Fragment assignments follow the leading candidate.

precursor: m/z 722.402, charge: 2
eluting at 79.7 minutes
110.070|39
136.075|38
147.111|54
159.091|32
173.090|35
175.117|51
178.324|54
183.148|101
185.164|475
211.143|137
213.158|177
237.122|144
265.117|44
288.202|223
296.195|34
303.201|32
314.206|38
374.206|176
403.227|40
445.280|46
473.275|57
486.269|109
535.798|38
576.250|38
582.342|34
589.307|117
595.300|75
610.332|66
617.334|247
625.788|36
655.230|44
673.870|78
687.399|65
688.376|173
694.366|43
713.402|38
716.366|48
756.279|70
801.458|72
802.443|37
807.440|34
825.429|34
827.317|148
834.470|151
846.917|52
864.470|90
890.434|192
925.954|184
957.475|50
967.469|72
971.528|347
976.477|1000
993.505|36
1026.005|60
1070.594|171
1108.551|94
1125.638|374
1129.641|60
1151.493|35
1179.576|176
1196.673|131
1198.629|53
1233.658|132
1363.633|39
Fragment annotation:
y1 147.111
y3 303.201
y7 687.399
y8 834.470
y9 971.528
y9++ 486.269
y10 1070.594
y10++ 535.798
y11 1233.658
y11++ 617.334
y12++ 673.870
b2 211.143
b3 374.206
b4 473.275
b5 610.332
b8 957.475
b11 1198.629
a2 183.148
a4 445.280
a5 582.342
precursor-H2O++ 713.402
imm(H) 110.070
imm(Y) 136.075
Leading candidate: PLYVHFAELAGVK - very high, 99%
PTMs: none
Chemical formula: C70H106N16O17
Bond coverage: 10 of 12
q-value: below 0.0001
Observed mass: 1442.789 Da
Termini: one end was not made by the enzyme

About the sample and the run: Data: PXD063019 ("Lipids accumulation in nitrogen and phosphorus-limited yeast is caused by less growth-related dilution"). Species listed for the study: Yarrowia lipolytica and Rhodotorula toruloides. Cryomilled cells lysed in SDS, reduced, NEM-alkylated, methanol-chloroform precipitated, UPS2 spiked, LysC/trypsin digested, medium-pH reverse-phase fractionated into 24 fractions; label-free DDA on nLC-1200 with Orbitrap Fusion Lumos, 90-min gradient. For digestion, trypsin was used. MS2 fragmentation method: HCD.